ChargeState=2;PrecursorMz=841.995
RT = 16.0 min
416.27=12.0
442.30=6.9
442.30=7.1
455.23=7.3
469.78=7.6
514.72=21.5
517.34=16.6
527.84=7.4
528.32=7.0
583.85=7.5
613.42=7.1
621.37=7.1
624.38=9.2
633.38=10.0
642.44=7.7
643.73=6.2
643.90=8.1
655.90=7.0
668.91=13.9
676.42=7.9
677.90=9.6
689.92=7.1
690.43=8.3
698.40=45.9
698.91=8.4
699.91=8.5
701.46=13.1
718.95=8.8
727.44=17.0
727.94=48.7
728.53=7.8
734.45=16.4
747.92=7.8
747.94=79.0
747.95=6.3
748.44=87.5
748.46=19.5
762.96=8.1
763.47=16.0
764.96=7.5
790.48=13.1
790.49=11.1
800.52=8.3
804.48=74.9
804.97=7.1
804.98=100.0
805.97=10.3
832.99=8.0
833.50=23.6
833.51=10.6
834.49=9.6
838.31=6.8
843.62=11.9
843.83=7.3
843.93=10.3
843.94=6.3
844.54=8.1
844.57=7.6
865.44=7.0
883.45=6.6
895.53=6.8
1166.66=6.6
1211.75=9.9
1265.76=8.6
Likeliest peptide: SAAPAGGDKKVIATKVLG, probability 99%
Molecular formula: C74H131N21O23 | Calculated monoisotopic mass: 1681.9727 Da | Cleavages seen: 9 of 17 | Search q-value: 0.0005 | Source protein: Y-box-binding protein 1 (Ybx1, P62960) | Organism: Mus musculus | Measured neutral mass: 1681.975 Da | Order not fixed by the main ion series: S1-A2, P4-G6, G7-K10, I12-A13, T14-K15
Peak assignments: b17++ iso1 804.98; b16++ iso1 748.44; b16++ 747.94; b17++ 804.48; b15++ 698.40; y15++ 727.44; y5+ 517.34; y7+ 701.46; y8+ 800.52; y16++ 762.96; precursor-H2O++ 832.99; b6+ 455.23; internal TKVL 442.30; b13+ 1166.66

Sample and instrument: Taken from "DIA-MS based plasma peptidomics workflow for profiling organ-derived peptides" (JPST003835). Taxon: Mus musculus. The sample: material: liver; extract: endogenous peptide extract. The peptides were measured without protease digestion. What were the spectra measured on? timsTOF HT.